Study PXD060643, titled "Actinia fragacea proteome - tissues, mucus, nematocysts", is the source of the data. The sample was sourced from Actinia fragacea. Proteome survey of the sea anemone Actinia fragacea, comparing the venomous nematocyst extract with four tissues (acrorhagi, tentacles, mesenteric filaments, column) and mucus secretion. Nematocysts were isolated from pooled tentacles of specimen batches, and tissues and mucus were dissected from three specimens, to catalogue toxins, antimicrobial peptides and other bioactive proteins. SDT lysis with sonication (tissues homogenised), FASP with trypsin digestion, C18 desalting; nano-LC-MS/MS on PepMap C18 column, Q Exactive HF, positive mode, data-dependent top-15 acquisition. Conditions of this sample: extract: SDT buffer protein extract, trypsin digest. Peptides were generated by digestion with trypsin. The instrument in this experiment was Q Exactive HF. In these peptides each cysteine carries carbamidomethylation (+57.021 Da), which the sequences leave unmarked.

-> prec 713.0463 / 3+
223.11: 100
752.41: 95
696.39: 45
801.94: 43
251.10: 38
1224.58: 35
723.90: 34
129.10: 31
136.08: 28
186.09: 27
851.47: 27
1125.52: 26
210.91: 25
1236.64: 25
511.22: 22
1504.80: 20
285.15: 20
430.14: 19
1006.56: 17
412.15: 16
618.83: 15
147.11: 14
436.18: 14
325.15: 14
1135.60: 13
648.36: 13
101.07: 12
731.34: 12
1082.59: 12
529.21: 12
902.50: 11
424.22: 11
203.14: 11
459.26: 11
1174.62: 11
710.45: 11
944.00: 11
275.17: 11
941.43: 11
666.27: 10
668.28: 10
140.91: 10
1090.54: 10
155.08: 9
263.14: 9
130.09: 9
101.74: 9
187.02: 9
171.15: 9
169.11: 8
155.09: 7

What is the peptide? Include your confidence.
SYGQVVGPITETTRPLYQK [almost certain, 99%]

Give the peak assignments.
101.07: imm(Q), 129.10: y1-H2O, 130.09: y1-NH3, 136.08: imm(Y), 147.11: y1, 155.08: internal GP, 186.09: internal GQ, 223.11: a2, 251.10: b2, 275.17: y2, 285.15: internal GQV, 436.18: b4, 618.83: y10^2, 648.36: y5, 723.90: y12^2, 752.41: y13^2, 801.94: y14^2, 851.47: y15^2, 944.00: y17^2, 1006.56: y8, 1135.60: y9, 1236.64: y10

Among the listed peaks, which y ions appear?
y1, y2, y5, y8, y9, y10, y12, y13, y14, y15 and y17.

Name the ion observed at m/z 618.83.
The peak at m/z 618.83 is the ion y10^2, which here means the last 10 residues (TETTRPLYQK), charge 2+.

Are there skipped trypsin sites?
None present.